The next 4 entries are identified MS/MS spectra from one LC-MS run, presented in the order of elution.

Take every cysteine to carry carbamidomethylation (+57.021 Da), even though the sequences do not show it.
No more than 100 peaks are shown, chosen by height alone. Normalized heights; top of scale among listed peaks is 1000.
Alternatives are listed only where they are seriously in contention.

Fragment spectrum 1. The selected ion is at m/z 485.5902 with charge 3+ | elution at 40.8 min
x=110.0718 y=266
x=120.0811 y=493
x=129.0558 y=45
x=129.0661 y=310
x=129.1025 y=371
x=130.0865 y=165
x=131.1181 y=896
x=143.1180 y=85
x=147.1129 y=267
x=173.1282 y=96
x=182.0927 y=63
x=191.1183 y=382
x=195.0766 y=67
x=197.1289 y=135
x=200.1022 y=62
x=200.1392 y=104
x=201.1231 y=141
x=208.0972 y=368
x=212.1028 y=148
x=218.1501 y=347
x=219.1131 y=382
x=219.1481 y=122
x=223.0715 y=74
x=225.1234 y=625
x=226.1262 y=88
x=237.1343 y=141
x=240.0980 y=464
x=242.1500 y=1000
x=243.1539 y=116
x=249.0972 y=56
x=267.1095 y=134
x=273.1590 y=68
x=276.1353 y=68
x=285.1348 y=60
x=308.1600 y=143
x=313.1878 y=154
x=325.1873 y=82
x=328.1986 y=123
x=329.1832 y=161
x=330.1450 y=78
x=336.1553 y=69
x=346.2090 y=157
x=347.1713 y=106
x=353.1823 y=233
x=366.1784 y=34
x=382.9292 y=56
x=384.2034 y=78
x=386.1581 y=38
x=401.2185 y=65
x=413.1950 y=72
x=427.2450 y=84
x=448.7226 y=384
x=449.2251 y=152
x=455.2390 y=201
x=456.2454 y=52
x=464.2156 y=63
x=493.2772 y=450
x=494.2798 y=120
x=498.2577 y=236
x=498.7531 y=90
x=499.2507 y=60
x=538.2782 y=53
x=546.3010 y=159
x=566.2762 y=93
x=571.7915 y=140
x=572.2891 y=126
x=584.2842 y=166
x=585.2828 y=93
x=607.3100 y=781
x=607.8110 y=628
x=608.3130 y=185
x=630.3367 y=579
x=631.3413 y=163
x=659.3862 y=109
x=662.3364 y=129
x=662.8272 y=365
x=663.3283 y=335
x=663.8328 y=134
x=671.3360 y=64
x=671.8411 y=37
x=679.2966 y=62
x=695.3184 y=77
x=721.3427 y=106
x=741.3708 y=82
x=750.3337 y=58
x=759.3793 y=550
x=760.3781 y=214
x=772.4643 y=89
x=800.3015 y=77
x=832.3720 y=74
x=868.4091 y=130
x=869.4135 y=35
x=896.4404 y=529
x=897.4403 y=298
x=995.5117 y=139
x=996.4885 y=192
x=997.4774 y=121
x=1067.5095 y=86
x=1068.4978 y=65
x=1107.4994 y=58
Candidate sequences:
1. LQAFVHEHFQAK 99%
Modified residues: none
Residues whose order the peaks leave open: none
Annotated peaks: 242.1500 = b2, 607.3100 = y10²⁺, 607.8110 = y10²⁺ iso1, 225.1234 = b2-NH3, 630.3367 = y5, 759.3793 = y6, 896.4404 = y7, 120.0811 = imm. F, 493.2772 = y4, 448.7226 = y7²⁺, 191.1183 = internal-AF-CO, 219.1131 = internal-AF, 129.1025 = y1-H2O, 662.8272 = y11-NH3²⁺, 218.1501 = y2, 663.3283 = y11-NH3²⁺ iso1, 897.4403 = y7 iso1, 147.1129 = y1, 110.0718 = imm. H, 498.2577 = y8²⁺, 760.3781 = y6 iso1, 455.2390 = internal-AFVH, 608.3130 = y10²⁺ iso2, 130.0865 = y1-NH3, 631.3413 = y5 iso1, 329.1832 = y3-NH3, 346.2090 = y3, 313.1878 = b3, 449.2251 = y7²⁺ iso1, 201.1231 = y2-NH3, 237.1343 = internal-VH, 571.7915 = y9²⁺, 995.5117 = y8, 267.1095 = internal-HE, 663.8328 = y11-NH3²⁺ iso2, 662.3364 = y11-H2O²⁺, 572.2891 = y9²⁺ iso1, 328.1986 = y3-H2O, 494.2798 = y4 iso1, 243.1539 = b2 iso1, 347.1713 = internal-QAF, 200.1392 = y2-H2O, 226.1262 = b2-NH3 iso1, 741.3708 = y6-H2O, 384.2034 = internal-FVH, 413.1950 = internal-HFQ, 276.1353 = internal-FQ, 671.3360 = y11²⁺, 200.1022 = internal-QA, 285.1348 = internal-HF, 249.0972 = internal-HE-H2O, 456.2454 = internal-AFVH iso1, 671.8411 = y11²⁺ iso1, 366.1784 = internal-VHE

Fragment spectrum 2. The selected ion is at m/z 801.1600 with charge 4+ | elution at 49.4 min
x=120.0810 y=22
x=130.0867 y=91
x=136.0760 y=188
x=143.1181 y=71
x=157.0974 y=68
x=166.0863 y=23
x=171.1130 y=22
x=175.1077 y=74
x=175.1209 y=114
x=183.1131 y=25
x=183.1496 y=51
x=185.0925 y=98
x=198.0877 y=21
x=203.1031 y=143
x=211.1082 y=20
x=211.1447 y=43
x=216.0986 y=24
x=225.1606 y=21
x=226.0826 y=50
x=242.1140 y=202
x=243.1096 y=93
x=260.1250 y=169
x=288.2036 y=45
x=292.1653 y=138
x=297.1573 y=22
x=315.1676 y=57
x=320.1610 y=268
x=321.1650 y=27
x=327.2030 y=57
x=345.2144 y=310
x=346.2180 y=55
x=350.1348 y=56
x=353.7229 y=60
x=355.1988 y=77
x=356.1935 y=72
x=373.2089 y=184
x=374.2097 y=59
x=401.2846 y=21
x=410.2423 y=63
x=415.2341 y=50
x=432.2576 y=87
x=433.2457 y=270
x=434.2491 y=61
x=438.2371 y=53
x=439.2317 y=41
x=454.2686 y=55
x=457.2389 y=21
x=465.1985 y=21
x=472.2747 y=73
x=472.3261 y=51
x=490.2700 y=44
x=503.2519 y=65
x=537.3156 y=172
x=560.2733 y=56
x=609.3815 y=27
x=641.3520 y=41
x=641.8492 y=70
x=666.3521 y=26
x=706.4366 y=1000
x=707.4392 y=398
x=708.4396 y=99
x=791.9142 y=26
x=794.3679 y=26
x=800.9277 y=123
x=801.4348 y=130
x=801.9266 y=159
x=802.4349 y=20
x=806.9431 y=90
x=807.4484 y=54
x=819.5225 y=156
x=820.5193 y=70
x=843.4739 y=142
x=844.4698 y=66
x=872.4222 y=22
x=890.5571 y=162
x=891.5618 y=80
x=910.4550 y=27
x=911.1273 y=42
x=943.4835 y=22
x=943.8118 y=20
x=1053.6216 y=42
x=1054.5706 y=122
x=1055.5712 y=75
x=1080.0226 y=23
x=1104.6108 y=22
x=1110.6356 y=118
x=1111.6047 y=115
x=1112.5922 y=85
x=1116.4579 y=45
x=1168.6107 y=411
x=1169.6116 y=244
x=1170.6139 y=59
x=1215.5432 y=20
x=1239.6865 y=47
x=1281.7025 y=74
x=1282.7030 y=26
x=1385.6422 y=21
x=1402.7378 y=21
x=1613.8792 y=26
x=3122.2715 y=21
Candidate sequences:
1. ELKAGAESGWDFSSRWLIGGPNPNSLSGIR 90%
Modified residues: none
Residues whose order the peaks leave open: E1-L17, P21-N22, P23-L26, S27-G28
Annotated peaks: 1168.6107 = y12, 1169.6116 = y12 iso1, 843.4739 = y8, 1054.5706 = y10, 1111.6047 = y11, 175.1209 = y1, 432.2576 = y4, 1055.5712 = y10 iso1, 1281.7025 = y13, 844.4698 = y8 iso1, 1170.6139 = y12 iso2, 415.2341 = y4-NH3, 288.2036 = y2, 641.3520 = y13²⁺, 1282.7030 = y13 iso1, 120.0810 = imm. F

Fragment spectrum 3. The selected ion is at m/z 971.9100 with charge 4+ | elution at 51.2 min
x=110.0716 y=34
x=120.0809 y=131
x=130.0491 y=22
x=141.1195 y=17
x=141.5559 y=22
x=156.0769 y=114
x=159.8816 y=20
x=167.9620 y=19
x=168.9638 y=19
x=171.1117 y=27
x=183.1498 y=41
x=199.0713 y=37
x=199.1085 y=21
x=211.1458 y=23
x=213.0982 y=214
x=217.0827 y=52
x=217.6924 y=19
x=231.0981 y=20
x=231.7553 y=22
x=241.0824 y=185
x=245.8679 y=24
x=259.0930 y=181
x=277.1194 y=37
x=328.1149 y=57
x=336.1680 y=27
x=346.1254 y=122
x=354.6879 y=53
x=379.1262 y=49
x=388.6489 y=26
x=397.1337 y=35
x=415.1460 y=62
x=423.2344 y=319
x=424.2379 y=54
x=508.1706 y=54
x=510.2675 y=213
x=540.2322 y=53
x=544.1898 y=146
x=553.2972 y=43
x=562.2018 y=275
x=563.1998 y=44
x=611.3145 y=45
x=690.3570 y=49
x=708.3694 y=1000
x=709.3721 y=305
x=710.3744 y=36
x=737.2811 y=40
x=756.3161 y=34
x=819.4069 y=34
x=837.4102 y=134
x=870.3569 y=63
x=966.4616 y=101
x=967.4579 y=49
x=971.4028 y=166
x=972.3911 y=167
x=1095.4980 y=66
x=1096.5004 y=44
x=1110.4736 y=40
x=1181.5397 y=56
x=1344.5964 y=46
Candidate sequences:
1. ESSEEPPSEESQDTPIYTEFDEDFEEEPTSPIGH picked at isotope +1 90%
Modified residues: none
Residues whose order the peaks leave open: E1-S2, S3-E5, P6-F24, P31-I32
Annotated peaks: 708.3694 = y7, 423.2344 = y4, 709.3721 = y7 iso1, 562.2018 = b5, 213.0982 = y2, 510.2675 = y5, 241.0824 = internal-EE-H2O, 259.0930 = internal-EE, 544.1898 = b5-H2O, 837.4102 = y8, 120.0809 = imm. F, 346.1254 = internal-SEE, 156.0769 = y1, 966.4616 = y9, 1095.4980 = y10, 415.1460 = b4-H2O, 328.1149 = internal-SEE-H2O, 424.2379 = y4 iso1, 540.2322 = internal-PPSEE, 354.6879 = y7²⁺, 217.0827 = b2, 967.4579 = y9 iso1, 690.3570 = y7-H2O, 611.3145 = y6, 1096.5004 = y10 iso1, 563.1998 = b5 iso1, 553.2972 = internal-PTSPIG, 183.1498 = internal-PI-CO, 277.1194 = internal-EF, 199.0713 = b2-H2O, 710.3744 = y7 iso2, 819.4069 = y8-H2O, 110.0716 = imm. H, 171.1117 = internal-IG, 211.1458 = internal-PI, 199.1085 = internal-TP, 231.0981 = internal-TE

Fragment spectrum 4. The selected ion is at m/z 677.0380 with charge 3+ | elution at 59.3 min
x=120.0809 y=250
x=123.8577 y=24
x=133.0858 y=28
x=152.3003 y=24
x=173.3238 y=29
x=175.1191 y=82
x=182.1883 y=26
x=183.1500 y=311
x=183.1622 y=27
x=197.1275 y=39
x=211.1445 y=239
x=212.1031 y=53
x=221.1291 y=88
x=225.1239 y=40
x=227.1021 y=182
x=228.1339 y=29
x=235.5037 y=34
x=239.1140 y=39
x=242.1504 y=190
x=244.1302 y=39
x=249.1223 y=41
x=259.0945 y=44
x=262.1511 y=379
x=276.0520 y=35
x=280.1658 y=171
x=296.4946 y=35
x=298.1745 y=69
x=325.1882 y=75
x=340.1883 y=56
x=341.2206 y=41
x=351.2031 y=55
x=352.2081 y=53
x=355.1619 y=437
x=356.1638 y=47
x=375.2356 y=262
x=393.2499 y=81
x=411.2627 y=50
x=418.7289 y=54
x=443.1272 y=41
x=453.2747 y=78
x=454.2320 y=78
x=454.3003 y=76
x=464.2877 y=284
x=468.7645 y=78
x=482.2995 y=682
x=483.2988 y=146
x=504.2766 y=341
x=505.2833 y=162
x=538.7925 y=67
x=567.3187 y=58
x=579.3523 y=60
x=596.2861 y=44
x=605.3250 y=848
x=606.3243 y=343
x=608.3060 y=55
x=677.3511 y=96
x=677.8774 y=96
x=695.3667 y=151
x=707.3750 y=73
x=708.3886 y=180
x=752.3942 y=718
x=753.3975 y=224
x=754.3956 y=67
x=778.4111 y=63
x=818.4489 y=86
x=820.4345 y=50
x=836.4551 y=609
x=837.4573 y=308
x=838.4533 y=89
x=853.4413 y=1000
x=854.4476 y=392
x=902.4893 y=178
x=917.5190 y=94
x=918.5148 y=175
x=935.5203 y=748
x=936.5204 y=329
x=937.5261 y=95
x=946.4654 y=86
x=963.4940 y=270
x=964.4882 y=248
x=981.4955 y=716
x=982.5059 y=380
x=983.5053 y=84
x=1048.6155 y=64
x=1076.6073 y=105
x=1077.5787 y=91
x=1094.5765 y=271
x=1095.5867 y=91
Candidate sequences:
1. PLSIAPEQVLQTFTELSR 99%
Modified residues: none
Residues whose order the peaks leave open: P1-L2
Annotated peaks: 853.4413 = y7, 605.3250 = y5, 935.5203 = b9, 752.3942 = y6, 981.4955 = y8, 482.2995 = b5, 836.4551 = b8, 355.1619 = internal-PEQ, 854.4476 = y7 iso1, 982.5059 = y8 iso1, 262.1511 = y2, 606.3243 = y5 iso1, 504.2766 = y4, 936.5204 = b9 iso1, 183.1500 = a2, 837.4573 = b8 iso1, 464.2877 = b5-H2O, 1094.5765 = y9, 963.4940 = y8-H2O, 375.2356 = y3, 120.0809 = imm. F, 211.1445 = b2, 753.3975 = y6 iso1, 242.1504 = internal-LQ, 227.1021 = internal-PE, 708.3886 = b7, 280.1658 = b3-H2O, 505.2833 = y4 iso1, 483.2988 = b5 iso1, 937.5261 = b9 iso2, 917.5190 = b9-H2O, 1095.5867 = y9 iso1, 838.4533 = b8 iso2, 221.1291 = internal-TF-CO, 818.4489 = b8-H2O, 983.5053 = y8 iso2, 175.1191 = y1, 393.2499 = b4-H2O, 454.2320 = internal-PEQV, 454.3003 = a5, 298.1745 = b3, 538.7925 = y9-H2O²⁺, 754.3956 = y6 iso2, 1048.6155 = b10, 579.3523 = b6, 411.2627 = b4, 356.1638 = internal-PEQ iso1, 341.2206 = internal-QVL, 249.1223 = internal-TF, 244.1302 = y4-NH3²⁺, 228.1339 = internal-QV

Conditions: Source organism: Homo sapiens. The technique used to fragment the peptides was HCD.